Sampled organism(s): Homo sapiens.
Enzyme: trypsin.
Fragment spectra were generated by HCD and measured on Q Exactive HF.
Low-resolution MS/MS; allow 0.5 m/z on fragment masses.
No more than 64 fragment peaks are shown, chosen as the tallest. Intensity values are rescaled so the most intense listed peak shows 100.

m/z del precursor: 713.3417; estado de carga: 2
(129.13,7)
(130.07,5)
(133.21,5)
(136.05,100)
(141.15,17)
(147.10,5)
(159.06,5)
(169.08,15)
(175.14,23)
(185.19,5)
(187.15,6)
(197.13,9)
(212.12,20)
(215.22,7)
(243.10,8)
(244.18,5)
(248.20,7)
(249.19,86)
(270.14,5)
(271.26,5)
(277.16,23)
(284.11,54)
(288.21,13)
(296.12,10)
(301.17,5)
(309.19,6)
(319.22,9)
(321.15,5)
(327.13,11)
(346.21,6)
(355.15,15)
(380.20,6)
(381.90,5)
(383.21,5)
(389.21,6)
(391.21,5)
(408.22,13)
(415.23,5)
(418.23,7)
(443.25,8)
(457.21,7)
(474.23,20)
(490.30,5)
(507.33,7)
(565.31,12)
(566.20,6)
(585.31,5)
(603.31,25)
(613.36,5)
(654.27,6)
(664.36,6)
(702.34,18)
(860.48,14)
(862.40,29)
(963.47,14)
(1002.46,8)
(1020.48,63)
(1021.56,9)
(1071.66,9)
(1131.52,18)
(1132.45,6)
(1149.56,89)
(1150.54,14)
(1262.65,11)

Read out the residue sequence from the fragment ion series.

With m/z 713.3417 and charge 2+, the precursor has a neutral mass of 1424.669 Da.

The y series goes from the C-terminus, and its starting value is water plus a proton (19.018):
y1 175.14: +156.12 = R
y2 288.21: +113.07 = L/I
y3 474.23: +186.02 = W
y4 603.31: +129.08 = E
y5 702.34: +99.03 = V
y6 862.40: +160.06 = C(+57.02)
y7 963.47: +101.07 = T
y8 1020.48: +57.01 = G
y9 1149.56: +129.08 = E
y10 1262.65: +113.09 = L/I
The whole peptide (MH+) lies 163.03 above the last y ion, matching Y

Record: peptide YLEGTC(cam)VEWLR, matched; mass 1424.676 Da, calculated. Note that the steps do not separate L from I.

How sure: near certain, 99%
Peak identities: 175.14 [y1] | 288.21 [y2] | 474.23 [y3] | 603.31 [y4] | 702.34 [y5] | 862.40 [y6] | 963.47 [y7] | 1020.48 [y8] | 1149.56 [y9] | 1262.65 [y10] | 277.16 [b2] | 270.14 [y2-18] | 271.26 [y2-17] | 457.21 [y3-17] | 585.31 [y4-18] | 1002.46 [y8-18] | 1131.52 [y9-18] | 389.21 [b3-17] | 249.19 [a2] | 159.06 [immonium W] | 1021.56 [y8+i] | 1150.54 [y9+i]